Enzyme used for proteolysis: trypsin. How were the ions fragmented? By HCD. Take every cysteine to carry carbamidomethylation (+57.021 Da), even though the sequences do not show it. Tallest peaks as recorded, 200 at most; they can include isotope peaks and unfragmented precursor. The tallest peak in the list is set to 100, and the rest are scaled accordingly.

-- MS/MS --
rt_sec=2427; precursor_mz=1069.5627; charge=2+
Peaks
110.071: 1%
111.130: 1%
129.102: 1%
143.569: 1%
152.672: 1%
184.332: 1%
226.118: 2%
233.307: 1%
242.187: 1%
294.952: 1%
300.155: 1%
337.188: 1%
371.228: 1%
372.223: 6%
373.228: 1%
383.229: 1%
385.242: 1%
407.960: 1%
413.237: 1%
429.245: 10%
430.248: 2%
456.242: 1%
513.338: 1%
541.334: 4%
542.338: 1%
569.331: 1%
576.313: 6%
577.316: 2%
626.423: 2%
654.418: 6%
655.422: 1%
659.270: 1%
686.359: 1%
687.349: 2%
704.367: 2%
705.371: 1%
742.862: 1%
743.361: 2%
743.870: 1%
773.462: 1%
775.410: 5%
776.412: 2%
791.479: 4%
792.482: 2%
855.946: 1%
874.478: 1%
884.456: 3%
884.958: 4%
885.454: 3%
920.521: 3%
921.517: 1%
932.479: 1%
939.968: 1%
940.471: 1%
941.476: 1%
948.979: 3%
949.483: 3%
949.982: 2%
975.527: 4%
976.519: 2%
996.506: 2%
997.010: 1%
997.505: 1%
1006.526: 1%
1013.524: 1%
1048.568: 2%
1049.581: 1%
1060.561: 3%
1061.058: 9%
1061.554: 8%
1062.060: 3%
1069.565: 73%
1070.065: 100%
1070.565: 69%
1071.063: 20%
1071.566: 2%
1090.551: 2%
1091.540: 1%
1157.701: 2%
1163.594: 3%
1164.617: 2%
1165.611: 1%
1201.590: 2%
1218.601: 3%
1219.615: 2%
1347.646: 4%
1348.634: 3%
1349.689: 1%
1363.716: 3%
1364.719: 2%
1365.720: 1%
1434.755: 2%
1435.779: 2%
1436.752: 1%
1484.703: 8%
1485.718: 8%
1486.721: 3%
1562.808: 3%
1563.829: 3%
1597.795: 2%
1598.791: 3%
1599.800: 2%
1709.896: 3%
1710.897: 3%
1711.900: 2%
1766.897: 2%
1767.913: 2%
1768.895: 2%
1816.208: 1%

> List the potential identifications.
LKEGLIHEQDTVAQFGPQK
P(correct): 0.99

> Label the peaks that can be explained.
372.223 -> y(3) +PQK; 429.245 -> y(4) +G; 576.313 -> y(5) +F; 704.367 -> y(6) +Q; 775.410 -> y(7) +A; 874.478 -> y(8) +V; 975.527 -> y(9) +T; 1090.551 -> y(10) +D; 1218.601 -> y(11) +Q; 1347.646 -> y(12) +E; 1484.703 -> y(13) +H; 742.862 -> y(13)^2+; 1597.795 -> y(14) +I; 855.946 -> y(15)^2+ +L; 1767.913 -> y(16) +G; 884.456 -> y(16)^2+; 948.979 -> y(17)^2+ +E; 242.187 -> b(2) +LK; 371.228 -> b(3) +E; 541.334 -> b(5) +GL; 654.418 -> b(6) +I; 791.479 -> b(7) +H; 920.521 -> b(8) +E; 1048.568 -> b(9) +Q; 1163.594 -> b(10) +D; 1363.716 -> b(12) +TV; 1434.755 -> b(13) +A; 1562.808 -> b(14) +Q; 1709.896 -> b(15) +F; 1766.897 -> b(16) +G; 932.479 -> b(17)^2+ +P; 996.506 -> b(18)^2+ +Q; 129.102 -> y(1)-H2O; 687.349 -> y(6)-NH3; 1201.590 -> y(11)-NH3; 939.968 -> y(17)-H2O^2+; 773.462 -> b(7)-H2O; 513.338 -> a(5); 626.423 -> a(6); 1060.561 -> prec-H2O^2+; 1061.058 -> prec-NH3^2+; 1069.565 -> prec^2+; 226.118 -> internal-PQ; 300.155 -> internal-EGL; 413.237 -> internal-EGLI; 110.071 -> H immonium; 373.228 -> y(3) isotope; 430.248 -> y(4) isotope; 542.338 -> b(5) isotope; 577.316 -> y(5) isotope; 655.422 -> b(6) isotope; 705.371 -> y(6) isotope; 743.361 -> y(13)^2+ isotope; 776.412 -> y(7) isotope; 792.482 -> b(7) isotope; 884.958 -> y(16)^2+ isotope; 885.454 -> y(16)^2+ 2nd isotope; 921.517 -> b(8) isotope; 940.471 -> y(17)-H2O^2+ isotope; 949.483 -> y(17)^2+ isotope; 949.982 -> y(17)^2+ 2nd isotope; 997.010 -> b(18)^2+ isotope; 997.505 -> b(18)^2+ 2nd isotope; 1049.581 -> b(9) isotope; 1061.554 -> prec-NH3^2+ isotope; 1062.060 -> prec-NH3^2+ 2nd isotope; 1070.065 -> prec^2+ isotope; 1070.565 -> prec^2+ 2nd isotope; 1071.063 -> prec^2+ 3rd isotope; 1219.615 -> y(11) isotope; 1364.719 -> b(12) isotope; 1365.720 -> b(12) 2nd isotope; 1485.718 -> y(13) isotope; 1486.721 -> y(13) 2nd isotope; 1598.791 -> y(14) isotope; 1599.800 -> y(14) 2nd isotope; 1710.897 -> b(15) isotope; 1711.900 -> b(15) 2nd isotope

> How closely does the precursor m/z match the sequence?
Calculated m/z 1069.5657 implies an error of -2.8 ppm.

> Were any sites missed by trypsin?
Missed cleavage count: 1; located after K2.

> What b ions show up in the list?
b2, b3, b5, b6, b7, b8, b9, b10, b12, b13, b14, b15, b16, b17 and b18.

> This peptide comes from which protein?
Gamma-tubulin complex component 5 (TUBGCP5, Q96RT8), residues 855 to 873.